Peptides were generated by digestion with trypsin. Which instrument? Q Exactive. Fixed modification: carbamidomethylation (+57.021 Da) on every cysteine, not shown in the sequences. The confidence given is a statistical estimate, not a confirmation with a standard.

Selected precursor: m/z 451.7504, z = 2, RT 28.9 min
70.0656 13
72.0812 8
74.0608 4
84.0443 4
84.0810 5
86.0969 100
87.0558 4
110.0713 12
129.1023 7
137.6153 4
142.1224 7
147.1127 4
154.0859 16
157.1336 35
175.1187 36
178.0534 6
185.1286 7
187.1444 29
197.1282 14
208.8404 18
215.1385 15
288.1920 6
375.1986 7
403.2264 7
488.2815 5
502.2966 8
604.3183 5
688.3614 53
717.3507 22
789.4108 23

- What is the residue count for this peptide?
  Residues: 8.

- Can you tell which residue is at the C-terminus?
  Arginine, written R.

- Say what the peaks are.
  {"y1": 175.1187, "y3": 403.2264, "y4": 502.2966, "y6": 688.3614, "y7": 789.4108, "b2": 215.1385, "b2-H2O": 197.1282, "a2": 187.1444, "imm. V": 72.0812, "imm. T": 74.0608, "imm. E-H2O": 84.0443, "imm. L/I": 86.0969}

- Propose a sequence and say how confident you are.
  LTGEVIDR
Match confidence: secure, 99%

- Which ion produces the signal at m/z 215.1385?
  The peak at m/z 215.1385 is b2: the first 2 residues (LT), charge 1+.